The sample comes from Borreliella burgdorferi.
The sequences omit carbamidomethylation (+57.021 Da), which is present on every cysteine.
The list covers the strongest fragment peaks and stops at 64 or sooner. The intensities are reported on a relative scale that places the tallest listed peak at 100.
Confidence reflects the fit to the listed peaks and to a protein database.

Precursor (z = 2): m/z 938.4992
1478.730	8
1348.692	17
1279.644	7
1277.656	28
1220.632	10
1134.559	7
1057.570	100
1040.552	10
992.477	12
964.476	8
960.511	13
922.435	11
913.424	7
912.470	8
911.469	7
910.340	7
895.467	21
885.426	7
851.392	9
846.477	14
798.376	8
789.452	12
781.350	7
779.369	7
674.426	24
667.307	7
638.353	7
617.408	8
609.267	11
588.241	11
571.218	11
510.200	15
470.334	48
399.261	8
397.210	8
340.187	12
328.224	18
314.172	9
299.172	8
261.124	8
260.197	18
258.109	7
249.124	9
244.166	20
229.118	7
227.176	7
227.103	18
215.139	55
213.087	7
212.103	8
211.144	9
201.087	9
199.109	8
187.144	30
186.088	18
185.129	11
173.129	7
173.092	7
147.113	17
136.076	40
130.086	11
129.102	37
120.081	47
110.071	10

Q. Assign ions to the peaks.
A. 147.113 is y1 +K; 260.197 is y2 +L; 470.334 is y4 +PI; 617.408 is y5 +F; 674.426 is y6 +G; 789.452 is y7 +N[Deamidated]; 846.477 is y8 +G; 960.511 is y9 +N; 1057.570 is y10 +P; 1220.632 is y11 +Y; 1277.656 is y12 +G; 1348.692 is y13 +A; 215.139 is b2 +TL; 328.224 is b3 +L; 399.261 is b4 +A; 129.102 is y1-H2O; 130.086 is y1-NH3; 1040.552 is y10-NH3; 638.353 is b7-H2O; 187.144 is a2; 173.092 is internal AE-CO; 185.129 is internal LA; 201.087 is internal AE; 211.144 is internal PI; 212.103 is internal PN; 227.176 is internal LL; 258.109 is internal EAG; 261.124 is internal YP; 314.172 is internal LAE; 588.241 is internal PNGN[Deamidated]GF; 120.081 is immonium F; 136.076 is immonium Y

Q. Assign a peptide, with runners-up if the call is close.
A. TLLAEAGYPNGN[Deamidated]GFPILK
Assignment confidence: 0.99